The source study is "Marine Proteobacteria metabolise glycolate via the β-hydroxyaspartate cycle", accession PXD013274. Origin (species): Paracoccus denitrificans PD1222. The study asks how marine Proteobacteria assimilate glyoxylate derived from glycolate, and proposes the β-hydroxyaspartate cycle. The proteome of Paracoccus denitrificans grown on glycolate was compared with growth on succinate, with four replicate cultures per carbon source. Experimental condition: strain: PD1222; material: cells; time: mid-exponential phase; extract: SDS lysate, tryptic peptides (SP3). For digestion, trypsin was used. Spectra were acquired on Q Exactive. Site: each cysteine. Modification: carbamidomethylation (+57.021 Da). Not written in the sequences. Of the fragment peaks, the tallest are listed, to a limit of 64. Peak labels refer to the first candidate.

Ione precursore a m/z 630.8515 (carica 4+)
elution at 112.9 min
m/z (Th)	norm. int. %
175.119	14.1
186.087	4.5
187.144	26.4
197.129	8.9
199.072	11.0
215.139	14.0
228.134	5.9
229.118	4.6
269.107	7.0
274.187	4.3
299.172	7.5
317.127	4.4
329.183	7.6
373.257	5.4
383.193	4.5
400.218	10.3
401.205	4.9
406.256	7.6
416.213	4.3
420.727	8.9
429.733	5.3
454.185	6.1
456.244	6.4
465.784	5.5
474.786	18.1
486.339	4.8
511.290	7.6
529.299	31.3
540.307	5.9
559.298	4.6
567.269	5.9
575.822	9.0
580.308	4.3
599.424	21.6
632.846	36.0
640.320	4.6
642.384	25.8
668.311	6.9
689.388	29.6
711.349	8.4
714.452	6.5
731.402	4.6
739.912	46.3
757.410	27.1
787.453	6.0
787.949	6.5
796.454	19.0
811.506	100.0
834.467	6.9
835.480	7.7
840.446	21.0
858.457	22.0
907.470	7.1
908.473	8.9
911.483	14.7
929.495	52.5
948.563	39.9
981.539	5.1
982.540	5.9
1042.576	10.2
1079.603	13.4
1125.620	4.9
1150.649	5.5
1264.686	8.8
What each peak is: 811.506: y7, 929.495: b9, 739.912: y13++, 948.563: y8, 632.846: y11++, 529.299: b5, 689.388: y12++, 757.410: b7, 187.144: internal TL-CO, 642.384: b6, 858.457: b8, 599.424: y5, 840.446: b8-H2O, 796.454: y14++, 474.786: y8++, 911.483: b9-H2O, 175.119: y1, 215.139: internal TL, 1079.603: y9, 400.218: internal TLNA, 1042.576: b10, 575.822: y10++, 420.727: b8-H2O++, 197.129: internal TL-H2O, 1264.686: y11, 406.256: y7++, 329.183: internal TLN, 511.290: b5-H2O, 299.172: internal LNA, 269.107: internal MH, 787.949: y14-H2O++ iso1, 714.452: y6, 456.244: b9-H2O++, 454.185: internal NAMH, 787.453: y14-H2O++, 228.134: internal LN, 540.307: y9++, 1150.649: y10, 465.784: y8-H2O++, 373.257: y3, 429.733: b8++, 1125.620: b11-H2O, 401.205: internal GETL, 486.339: y4, 229.118: internal ID, 731.402: y13-NH3++, 186.087: internal NA, 317.127: internal NAM, 416.213: b4, 274.187: y2
Match: KGETLIDTALTLNAMHPDLLVVR 0.99
Modified residues: none
Calculated mass: 2519.3781 Da
Error: -0.5 ppm
Intensity explained: 89%
Cleavages seen: 19 of 22
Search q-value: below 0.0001
Neutral mass: 2519.377 Da
Order taken from the database: K1-T4
Probably co-isolated: KGTLSLSFFPVMAGSAFK (3+, m/z 630.01): 580.308: y6, 711.349: y7, 834.467: b8, 907.470: y9, 981.539: b9